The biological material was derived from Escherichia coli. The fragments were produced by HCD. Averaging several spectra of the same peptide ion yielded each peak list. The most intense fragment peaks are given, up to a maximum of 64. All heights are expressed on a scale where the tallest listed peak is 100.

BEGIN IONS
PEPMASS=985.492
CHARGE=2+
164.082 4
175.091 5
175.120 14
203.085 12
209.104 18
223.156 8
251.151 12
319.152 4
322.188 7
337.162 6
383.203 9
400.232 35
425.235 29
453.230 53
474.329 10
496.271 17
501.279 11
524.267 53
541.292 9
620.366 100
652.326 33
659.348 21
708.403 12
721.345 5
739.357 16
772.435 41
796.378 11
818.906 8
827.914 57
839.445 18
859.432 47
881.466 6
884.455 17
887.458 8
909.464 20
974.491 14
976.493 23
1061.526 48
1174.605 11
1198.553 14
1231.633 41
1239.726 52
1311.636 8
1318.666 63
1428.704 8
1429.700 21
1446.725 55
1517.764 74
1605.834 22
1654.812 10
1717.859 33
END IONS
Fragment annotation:
m/z 175.091: a2
m/z 175.120: y1
m/z 203.085: b2
m/z 209.104: int HA
m/z 223.156: int LH-CO
m/z 251.151: int LH
m/z 322.188: int LHA
m/z 337.162: int HAQ
m/z 383.203: y4-NH3
m/z 400.232: y4
m/z 425.235: a4
m/z 453.230: b4
m/z 496.271: a5
m/z 501.279: y5
m/z 524.267: b5
m/z 652.326: b6
m/z 659.348: y7
m/z 721.345: b7-H2O
m/z 739.357: b7
m/z 772.435: y8
m/z 796.378: b8
m/z 818.906: y17-H2O(2+)
m/z 827.914: y17(2+)
m/z 881.466: a9
m/z 884.455: y18(2+)
m/z 887.458: y9
m/z 909.464: b9
m/z 974.491: y10
m/z 976.493: precursor-H2O(2+)
m/z 1061.526: y11
m/z 1174.605: y12
m/z 1198.553: b12
m/z 1231.633: y13
m/z 1311.636: b13
m/z 1318.666: y14
m/z 1428.704: y15-H2O
m/z 1429.700: y15-NH3
m/z 1446.725: y15
m/z 1517.764: y16
m/z 1654.812: y17
Putative peptide: AMLHAQSGISSDIGTTPGAR
Est. probability: 0.99
Lower-ranked matches: none close
Mods: none
Formula: C81H136N26O29S
Calculated monoisotopic mass: 1968.9687 Da
Matched intensity: 75%
Backbone bonds with an ion: 15 of 19
Protein: Uncharacterized protein YjjI (yjjI, P37342)
Order not shown by the fragments: A1-M2, G14-T15, P17-A19